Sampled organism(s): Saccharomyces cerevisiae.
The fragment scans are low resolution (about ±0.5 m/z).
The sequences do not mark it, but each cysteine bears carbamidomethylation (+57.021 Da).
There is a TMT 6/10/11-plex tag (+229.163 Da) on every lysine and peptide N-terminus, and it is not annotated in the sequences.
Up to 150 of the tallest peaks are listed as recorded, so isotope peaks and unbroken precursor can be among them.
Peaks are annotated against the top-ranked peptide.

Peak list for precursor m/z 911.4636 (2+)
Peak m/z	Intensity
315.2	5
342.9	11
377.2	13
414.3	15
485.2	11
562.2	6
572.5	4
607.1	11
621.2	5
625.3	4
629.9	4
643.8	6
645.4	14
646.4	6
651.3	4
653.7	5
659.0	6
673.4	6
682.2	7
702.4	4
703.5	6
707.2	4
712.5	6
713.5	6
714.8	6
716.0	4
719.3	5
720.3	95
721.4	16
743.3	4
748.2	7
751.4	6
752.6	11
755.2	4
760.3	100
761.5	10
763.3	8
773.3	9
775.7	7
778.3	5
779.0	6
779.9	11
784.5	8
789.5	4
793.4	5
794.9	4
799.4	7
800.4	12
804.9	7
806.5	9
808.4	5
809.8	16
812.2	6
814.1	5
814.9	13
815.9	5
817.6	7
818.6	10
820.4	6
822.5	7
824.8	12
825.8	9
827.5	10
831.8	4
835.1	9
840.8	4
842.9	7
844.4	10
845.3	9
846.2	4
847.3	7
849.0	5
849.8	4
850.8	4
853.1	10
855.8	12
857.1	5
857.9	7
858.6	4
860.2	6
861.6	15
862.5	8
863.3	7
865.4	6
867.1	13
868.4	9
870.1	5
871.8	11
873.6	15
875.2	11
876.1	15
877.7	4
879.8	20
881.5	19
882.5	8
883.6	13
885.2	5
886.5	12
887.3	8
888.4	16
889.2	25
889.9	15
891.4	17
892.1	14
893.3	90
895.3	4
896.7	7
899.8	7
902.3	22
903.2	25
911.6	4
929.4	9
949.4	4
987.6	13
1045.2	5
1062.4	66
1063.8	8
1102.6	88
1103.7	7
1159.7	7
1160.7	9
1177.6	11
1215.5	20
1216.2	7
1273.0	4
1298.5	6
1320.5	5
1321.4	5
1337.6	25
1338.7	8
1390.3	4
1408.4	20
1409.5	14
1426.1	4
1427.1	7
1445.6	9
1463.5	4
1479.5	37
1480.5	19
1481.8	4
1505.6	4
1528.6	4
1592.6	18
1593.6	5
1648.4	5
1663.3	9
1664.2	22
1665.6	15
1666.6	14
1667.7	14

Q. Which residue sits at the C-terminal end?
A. Arginine [R].

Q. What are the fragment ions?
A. 377.2 -> y3; 607.1 -> y5; 720.3 -> y6; 949.4 -> y8; 1062.4 -> y9; 1177.6 -> y10; 1337.6 -> y11; 1408.4 -> y12; 1479.5 -> y13; 414.3 -> b2; 485.2 -> b3; 645.4 -> b4; 760.3 -> b5; 873.6 -> b6; 987.6 -> b7; 1102.6 -> b8; 1215.5 -> b9; 1445.6 -> b11; 702.4 -> y6-H2O; 1320.5 -> y11-NH3; 1298.5 -> b10-H2O; 315.2 -> a1; 902.3 -> prec-H2O^2; 646.4 -> b4+i; 721.4 -> y6+i; 761.5 -> b5+i; 1103.7 -> b8+i; 1321.4 -> y11-NH3+i; 1338.7 -> y11+i; 1409.5 -> y12+i; 1480.5 -> y13+i

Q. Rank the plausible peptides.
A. LAACDLNDITETTR
Confidence: 99%

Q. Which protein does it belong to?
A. Leucine carboxyl methyltransferase 1 (PPM1, Q04081), residues 171 to 184.